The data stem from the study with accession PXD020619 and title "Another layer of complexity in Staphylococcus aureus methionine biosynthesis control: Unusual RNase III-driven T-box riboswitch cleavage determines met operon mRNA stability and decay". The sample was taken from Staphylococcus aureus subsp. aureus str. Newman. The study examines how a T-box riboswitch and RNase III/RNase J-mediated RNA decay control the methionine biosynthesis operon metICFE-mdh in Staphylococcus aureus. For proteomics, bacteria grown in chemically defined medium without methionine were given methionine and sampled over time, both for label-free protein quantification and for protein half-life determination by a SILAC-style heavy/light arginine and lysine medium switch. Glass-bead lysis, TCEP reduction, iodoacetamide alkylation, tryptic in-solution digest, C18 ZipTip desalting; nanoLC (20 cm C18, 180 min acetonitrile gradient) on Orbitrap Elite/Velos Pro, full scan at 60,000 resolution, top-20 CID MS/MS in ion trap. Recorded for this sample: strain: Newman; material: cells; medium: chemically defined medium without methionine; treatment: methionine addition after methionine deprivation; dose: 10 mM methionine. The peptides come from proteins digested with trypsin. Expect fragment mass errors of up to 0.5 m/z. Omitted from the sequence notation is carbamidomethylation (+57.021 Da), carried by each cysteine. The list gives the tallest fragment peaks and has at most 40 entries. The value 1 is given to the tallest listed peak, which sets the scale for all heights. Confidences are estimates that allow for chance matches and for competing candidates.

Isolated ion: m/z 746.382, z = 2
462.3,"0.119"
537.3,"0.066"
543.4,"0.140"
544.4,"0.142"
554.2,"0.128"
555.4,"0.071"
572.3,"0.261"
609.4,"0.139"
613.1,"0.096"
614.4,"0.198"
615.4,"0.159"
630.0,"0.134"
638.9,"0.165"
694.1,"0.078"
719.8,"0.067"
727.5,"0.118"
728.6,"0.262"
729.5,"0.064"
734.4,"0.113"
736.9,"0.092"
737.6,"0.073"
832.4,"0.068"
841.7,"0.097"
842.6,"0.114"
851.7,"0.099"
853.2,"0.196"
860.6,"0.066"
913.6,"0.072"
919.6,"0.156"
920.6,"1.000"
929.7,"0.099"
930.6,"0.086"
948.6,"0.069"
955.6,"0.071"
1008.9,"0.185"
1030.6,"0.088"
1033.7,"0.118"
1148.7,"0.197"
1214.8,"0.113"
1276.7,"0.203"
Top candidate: SQQDLPTLFYSGK(+8.01)
Confidence in the match: 0.99
Modifications: a heavy SILAC label on K13
Theoretical neutral mass: 1490.7497 Da
Share of listed intensity explained: 45%
Bond coverage: 6 of 12
Order not fixed by the main ion series: S1-Q2, P6-L8, Y10-K13
Fragment annotation:
| m/z | ion |
|---|---|
| 920.6 | y8+ |
| 572.3 | b5+ |
| 1276.7 | y11+ |
| 1148.7 | y10+ |
| 638.9 | y11++ |
| 544.4 | a5+ |
| 609.4 | y5+ |
| 462.3 | y4+ |
| 1033.7 | y9+ |
| 1030.6 | b9+ |
| 694.1 | y12-H2O++ |
| 737.6 | p-H2O++ |